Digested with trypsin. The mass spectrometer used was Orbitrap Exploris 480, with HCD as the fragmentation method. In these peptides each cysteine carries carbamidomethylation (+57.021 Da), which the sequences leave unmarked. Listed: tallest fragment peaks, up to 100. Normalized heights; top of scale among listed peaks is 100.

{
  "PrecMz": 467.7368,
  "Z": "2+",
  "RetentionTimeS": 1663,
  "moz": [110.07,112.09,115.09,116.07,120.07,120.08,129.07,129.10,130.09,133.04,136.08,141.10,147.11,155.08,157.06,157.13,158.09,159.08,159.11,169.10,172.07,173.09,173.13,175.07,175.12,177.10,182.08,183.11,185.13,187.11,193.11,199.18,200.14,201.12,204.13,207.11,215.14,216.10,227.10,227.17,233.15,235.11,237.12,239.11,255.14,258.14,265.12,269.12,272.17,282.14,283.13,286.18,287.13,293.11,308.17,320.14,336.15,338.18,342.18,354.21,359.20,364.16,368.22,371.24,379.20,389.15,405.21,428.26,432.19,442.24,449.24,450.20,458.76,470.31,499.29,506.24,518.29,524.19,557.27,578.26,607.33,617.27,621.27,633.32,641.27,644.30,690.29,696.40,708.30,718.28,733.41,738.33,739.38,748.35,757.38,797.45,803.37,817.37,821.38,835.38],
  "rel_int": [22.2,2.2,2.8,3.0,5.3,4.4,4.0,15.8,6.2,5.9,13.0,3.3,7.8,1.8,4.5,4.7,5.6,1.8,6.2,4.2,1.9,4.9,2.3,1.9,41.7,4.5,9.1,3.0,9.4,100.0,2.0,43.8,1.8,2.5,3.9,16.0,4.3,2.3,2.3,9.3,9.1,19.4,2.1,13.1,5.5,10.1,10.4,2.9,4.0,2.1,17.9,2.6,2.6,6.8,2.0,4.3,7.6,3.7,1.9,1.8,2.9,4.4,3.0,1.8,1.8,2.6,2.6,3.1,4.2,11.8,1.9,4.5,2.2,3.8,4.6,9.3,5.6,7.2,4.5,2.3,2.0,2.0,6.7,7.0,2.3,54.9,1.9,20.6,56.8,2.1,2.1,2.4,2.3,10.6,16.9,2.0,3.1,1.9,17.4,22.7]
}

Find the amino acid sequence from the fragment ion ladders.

The precursor is at m/z 467.7368, its charge is 2+, and its neutral mass is 933.459 Da.

Beginning at water plus a proton (19.018), read the y ions from the C-terminus:
y1 175.12: +156.10 = R
y2 272.17: +97.05 = P
y3 359.20: +87.03 = S
y4 506.24: +147.04 = M(+15.99)
y5 621.27: +115.03 = D
y6 708.30: +87.03 = S
y7 821.38: +113.08 = L/I
From the end of the y ladder to the whole peptide (MH+): 113.09 = L/I

For the matched peptide, ILSDM(+15.99)SPR, the calculated mass is 933.459 Da. The ladders do not distinguish L from I.

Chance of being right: 0.99
Ion assignments: 112.09 = imm(R-NH3), 158.09 = y1-NH3, 175.12 = y1, 199.18 = a2, 227.17 = b2, 255.14 = y2-NH3, 272.17 = y2, 342.18 = y3-NH3, 359.20 = y3, 442.24 = y4-CH4SO, 506.24 = y4, 557.27 = y5-CH4SO, 621.27 = y5, 644.30 = y6-CH4SO, 690.29 = y6-H2O, 708.30 = y6, 757.38 = y7-CH4SO, 803.37 = y7-H2O, 821.38 = y7